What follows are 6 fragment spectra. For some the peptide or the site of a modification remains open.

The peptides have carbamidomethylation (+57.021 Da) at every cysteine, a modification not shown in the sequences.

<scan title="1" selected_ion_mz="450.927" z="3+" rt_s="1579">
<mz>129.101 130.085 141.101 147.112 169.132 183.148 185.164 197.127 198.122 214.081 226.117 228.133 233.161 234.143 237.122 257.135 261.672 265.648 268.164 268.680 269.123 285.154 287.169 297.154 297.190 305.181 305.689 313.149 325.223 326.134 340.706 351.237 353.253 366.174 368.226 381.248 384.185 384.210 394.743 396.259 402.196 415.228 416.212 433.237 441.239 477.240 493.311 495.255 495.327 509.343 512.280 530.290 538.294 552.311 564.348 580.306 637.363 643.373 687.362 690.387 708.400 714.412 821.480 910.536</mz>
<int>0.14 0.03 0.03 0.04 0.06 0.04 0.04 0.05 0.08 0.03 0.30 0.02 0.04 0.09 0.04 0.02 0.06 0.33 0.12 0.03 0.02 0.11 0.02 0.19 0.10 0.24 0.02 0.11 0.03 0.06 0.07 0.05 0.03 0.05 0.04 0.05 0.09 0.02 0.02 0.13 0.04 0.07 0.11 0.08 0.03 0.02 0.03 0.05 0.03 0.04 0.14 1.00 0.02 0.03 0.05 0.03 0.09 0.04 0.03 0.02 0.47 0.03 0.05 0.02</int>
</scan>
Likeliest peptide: S(-h2o)GSVKPVALPQASK
Estimated confidence: 0.45
Lower-ranked matches: SGS(-h2o)VKPVALPQASK (0.40)
Precursor neutral mass: 1349.759 Da
Annotation for the leading candidate:
* 147.112 = y1
* 234.143 = y2
* 305.181 = y3
* 433.237 = y4
* 530.290 = y5
* 265.648 = y5 2+
* 643.373 = y6
* 714.412 = y7
* 910.536 = y9
* 214.081 = b3
* 313.149 = b4
* 441.239 = b5
* 538.294 = b6
* 637.363 = b7
* 708.400 = b8
* 821.480 = b9
* 129.101 = y1-H2O
* 130.085 = y1-NH3
* 287.169 = y3-H2O
* 415.228 = y4-H2O
* 416.212 = y4-NH3
* 512.280 = y5-H2O
* 257.135 = y5-NH3 2+
* 690.387 = b8-H2O
* 285.154 = a4
* 169.132 = int PV-CO
* 197.127 = int PV
* 198.122 = int PQ-CO
* 226.117 = int PQ
* 268.164 = int PVA
* 297.154 = int PQA
* 325.223 = int VKP
* 381.248 = int PVAL
* 384.185 = int PQAS
* 396.259 = int KPVA

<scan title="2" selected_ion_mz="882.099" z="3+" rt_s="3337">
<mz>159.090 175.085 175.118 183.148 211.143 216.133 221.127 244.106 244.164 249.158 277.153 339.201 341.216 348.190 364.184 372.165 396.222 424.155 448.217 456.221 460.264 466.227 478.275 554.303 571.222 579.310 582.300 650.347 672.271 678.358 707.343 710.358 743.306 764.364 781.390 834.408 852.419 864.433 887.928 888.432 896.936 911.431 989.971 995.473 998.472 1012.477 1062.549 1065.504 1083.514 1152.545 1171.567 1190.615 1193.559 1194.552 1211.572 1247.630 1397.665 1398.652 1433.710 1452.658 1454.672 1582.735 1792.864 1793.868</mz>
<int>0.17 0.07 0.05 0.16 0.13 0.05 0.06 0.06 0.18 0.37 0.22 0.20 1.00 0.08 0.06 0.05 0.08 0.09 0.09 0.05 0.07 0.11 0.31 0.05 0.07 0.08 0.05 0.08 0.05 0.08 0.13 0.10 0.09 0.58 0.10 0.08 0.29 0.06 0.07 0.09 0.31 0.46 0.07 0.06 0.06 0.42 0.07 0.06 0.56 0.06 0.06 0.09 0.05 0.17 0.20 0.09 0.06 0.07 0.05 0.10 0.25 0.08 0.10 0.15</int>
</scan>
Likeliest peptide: SSKYIAW(ox)PLQGWQATFGGGDHPPK
Estimated confidence: 0.75
Lower-ranked matches: something else (0.25)
Precursor neutral mass: 2643.275 Da
Annotation:
* 244.164 = y2
* 341.216 = y3
* 478.275 = y4
* 707.343 = y7
* 764.364 = y8
* 911.431 = y9
* 456.221 = y9 2+
* 1012.477 = y10
* 1083.514 = y11
* 1211.572 = y12
* 1454.672 = y14
* 1582.735 = y15
* 1792.864 = y17
* 896.936 = y17 2+
* 1171.567 = y21 2+
* 466.227 = b4
* 579.310 = b5
* 650.347 = b6
* 852.419 = b7
* 1062.549 = b9
* 1190.615 = b10
* 1247.630 = b11
* 1433.710 = b12
* 781.390 = b13 2+
* 1152.545 = b21 2+
* 460.264 = y4-H2O
* 1065.504 = y11-H2O
* 1193.559 = y12-H2O
* 1194.552 = y12-NH3
* 887.928 = y17-H2O 2+
* 448.217 = b4-H2O
* 834.408 = b7-H2O
* 183.148 = int PL-CO
* 211.143 = int PL
* 216.133 = int SK
* 244.106 = int GW
* 249.158 = int YI-CO
* 277.153 = int YI
* 339.201 = int PLQ
* 348.190 = int YIA
* 372.165 = int QGW
* 396.222 = int PLQG
* 582.300 = int PLQGW
* 710.358 = int PLQGWQ
* 159.090 = imm(W)
* 888.432 = y17-H2O 2+ iso1
* 1793.868 = y17 iso1

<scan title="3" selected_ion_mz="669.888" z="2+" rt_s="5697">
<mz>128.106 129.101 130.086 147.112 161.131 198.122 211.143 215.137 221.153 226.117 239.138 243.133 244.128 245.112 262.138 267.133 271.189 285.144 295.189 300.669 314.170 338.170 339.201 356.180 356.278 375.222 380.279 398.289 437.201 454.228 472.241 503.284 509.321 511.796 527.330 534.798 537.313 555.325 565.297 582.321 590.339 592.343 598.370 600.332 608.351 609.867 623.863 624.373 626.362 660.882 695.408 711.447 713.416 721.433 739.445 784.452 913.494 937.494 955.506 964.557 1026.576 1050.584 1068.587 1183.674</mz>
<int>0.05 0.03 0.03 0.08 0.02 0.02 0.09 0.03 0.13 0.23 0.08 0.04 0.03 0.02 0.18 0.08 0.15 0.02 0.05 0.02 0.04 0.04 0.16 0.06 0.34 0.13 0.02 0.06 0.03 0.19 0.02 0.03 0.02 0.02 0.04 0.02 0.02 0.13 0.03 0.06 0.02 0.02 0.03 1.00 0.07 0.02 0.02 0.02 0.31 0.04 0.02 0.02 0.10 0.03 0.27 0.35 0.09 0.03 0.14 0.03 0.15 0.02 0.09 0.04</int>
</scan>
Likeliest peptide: (fo)-KRIEAIPQIDK
Estimated confidence: 0.90
Lower-ranked matches: none found
Bond coverage: 9 of 10 | Precursor neutral mass: 1337.761 Da
Annotation:
* 147.112 = y1
* 262.138 = y2
* 375.222 = y3
* 503.284 = y4
* 600.332 = y5
* 300.669 = y5 2+
* 713.416 = y6
* 784.452 = y7
* 913.494 = y8
* 1026.576 = y9
* 555.325 = b4
* 626.362 = b5
* 739.445 = b6
* 964.557 = b8
* 130.086 = y1-NH3
* 244.128 = y2-H2O
* 245.112 = y2-NH3
* 582.321 = y5-H2O
* 695.408 = y6-H2O
* 295.189 = b2-H2O
* 537.313 = b4-H2O
* 608.351 = b5-H2O
* 721.433 = b6-H2O
* 129.101 = a1
* 398.289 = a3
* 527.330 = a4
* 711.447 = a6
* 660.882 = prec-H2O 2+
* 198.122 = int PQ-CO
* 211.143 = int IP
* 215.137 = int IE-CO
* 226.117 = int PQ
* 243.133 = int IE
* 314.170 = int IEA
* 339.201 = int IPQ
* 454.228 = int PQID

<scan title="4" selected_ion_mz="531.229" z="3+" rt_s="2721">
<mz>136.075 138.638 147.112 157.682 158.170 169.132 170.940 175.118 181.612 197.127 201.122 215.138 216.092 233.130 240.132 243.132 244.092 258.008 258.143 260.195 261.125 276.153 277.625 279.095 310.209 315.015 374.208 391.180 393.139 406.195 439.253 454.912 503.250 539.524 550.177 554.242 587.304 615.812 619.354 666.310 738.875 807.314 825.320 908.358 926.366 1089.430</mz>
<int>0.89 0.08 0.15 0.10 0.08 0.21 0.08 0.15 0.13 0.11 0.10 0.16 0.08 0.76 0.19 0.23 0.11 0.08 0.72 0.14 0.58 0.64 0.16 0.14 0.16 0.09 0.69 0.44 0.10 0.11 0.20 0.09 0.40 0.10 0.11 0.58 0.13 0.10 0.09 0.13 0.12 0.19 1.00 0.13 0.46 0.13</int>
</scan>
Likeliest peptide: M(ox)LLEYTD(-h2o)SSYDEK
Estimated confidence: 0.30
Lower-ranked matches: M(ox)LLEYTDS(-h2o)SYDEK (0.30); M(ox)LLEYTDSS(-h2o)YDEK (0.30)
Precursor neutral mass: 1590.665 Da
Annotation for the leading candidate:
* 147.112 = y1
* 276.153 = y2
* 391.180 = y3
* 554.242 = y4
* 277.625 = y4 2+
* 825.320 = y7
* 926.366 = y8
* 1089.430 = y9
* 261.125 = b2
* 374.208 = b3
* 503.250 = b4
* 666.310 = b5
* 258.143 = y2-H2O
* 807.314 = y7-H2O
* 908.358 = y8-H2O
* 197.127 = b2-CH4SO
* 310.209 = b3-CH4SO
* 439.253 = b4-CH4SO
* 233.130 = a2
* 215.138 = int LE-CO
* 243.132 = int LE
* 279.095 = int YD
* 406.195 = int LEY
* 136.075 = imm(Y)

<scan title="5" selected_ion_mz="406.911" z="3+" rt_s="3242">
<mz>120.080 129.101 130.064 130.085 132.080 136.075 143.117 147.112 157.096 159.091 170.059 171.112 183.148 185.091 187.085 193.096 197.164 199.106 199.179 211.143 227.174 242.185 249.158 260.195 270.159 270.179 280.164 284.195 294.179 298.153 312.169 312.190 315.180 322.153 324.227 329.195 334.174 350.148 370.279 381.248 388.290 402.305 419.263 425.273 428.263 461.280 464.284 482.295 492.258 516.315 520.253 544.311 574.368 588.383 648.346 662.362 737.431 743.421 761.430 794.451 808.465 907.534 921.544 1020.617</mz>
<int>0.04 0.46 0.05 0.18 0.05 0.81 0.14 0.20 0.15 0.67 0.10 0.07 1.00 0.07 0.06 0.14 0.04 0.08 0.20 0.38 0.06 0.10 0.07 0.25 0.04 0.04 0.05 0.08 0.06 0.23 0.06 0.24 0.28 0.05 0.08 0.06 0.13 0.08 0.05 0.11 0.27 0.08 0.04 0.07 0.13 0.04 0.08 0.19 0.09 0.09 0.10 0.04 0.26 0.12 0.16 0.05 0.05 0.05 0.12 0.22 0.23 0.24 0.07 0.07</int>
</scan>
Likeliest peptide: none found
Precursor neutral mass: 1217.711 Da

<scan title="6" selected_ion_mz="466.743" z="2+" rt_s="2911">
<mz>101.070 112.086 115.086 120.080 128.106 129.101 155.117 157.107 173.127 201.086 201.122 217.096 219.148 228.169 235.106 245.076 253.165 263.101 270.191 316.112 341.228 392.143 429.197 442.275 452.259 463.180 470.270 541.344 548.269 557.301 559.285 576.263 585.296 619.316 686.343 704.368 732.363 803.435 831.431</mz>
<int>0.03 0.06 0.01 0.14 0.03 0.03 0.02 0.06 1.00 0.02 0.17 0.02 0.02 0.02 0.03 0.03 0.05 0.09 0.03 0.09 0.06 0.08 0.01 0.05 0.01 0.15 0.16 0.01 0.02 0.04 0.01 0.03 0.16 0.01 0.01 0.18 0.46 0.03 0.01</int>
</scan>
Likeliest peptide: no reliable match
Precursor neutral mass: 931.471 Da

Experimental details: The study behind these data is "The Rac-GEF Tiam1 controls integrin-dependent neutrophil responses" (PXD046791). The sample material stems from Mus musculus. The study asks how the Rac-GEF Tiam1 controls neutrophil adhesion, migration and effector responses. Proteins binding nucleotide-free GST-Rac1-G15A were pulled down from fMLP-stimulated wild type and Tiam1 knockout mouse neutrophils and identified by mass spectrometry. The protein sample was treated with trypsin for digestion. Tandem mass spectra were obtained on Orbitrap Fusion Lumos by means of HCD fragmentation.